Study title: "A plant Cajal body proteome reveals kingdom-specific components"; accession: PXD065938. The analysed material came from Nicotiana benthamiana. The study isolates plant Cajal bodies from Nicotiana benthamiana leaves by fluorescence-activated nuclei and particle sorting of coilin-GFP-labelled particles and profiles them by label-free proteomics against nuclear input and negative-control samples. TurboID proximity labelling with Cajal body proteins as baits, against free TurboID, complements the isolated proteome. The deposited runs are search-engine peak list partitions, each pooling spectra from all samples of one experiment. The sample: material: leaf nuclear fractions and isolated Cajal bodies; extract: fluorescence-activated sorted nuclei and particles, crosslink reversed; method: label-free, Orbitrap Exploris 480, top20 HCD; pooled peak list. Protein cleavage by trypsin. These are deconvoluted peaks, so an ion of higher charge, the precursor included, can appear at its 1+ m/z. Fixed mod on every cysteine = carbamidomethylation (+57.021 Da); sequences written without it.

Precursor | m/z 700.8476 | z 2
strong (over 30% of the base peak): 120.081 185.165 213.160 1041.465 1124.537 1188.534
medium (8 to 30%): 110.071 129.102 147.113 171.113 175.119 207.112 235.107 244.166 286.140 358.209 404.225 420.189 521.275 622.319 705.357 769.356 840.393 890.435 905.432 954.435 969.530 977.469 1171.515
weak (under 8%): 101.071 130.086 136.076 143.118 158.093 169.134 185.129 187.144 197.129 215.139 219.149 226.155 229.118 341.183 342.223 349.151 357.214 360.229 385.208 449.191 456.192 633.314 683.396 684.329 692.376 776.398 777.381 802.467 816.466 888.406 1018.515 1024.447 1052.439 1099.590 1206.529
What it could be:
- LVFSNAM[+15.9949]TYNPK | 0.99
PTMs: oxidation on M7
Elemental formula: C63H97N15O19S
Monoisotopic mass: 1399.6806 Da
Mass error: +0.0 ppm
Share of listed intensity explained: 78%
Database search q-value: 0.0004
Fragment matches:
ion	m/z
immonium F	120.081
y1-H2O	129.102
y1-NH3	130.086
immonium Y	136.076
y1	147.113
a2	185.165
int(FS-CO)	207.112
b2	213.160
y2-H2O	226.155
int(FS)	235.107
y2	244.166
y3-NH3	341.183
int(FSN)	349.151
y3	358.209
b3	360.229
int(FSNA)	420.189
y4	521.275
y5	622.319
y6-CH4SO	705.357
y6	769.356
y7-CH4SO	776.398
y7	840.393
y8-CH4SO	890.435
y8	954.435
y9-CH4SO	977.469
y9-NH3	1024.447
y9	1041.465
y10-CH4SO	1124.537
y10-NH3	1171.515
y10	1188.534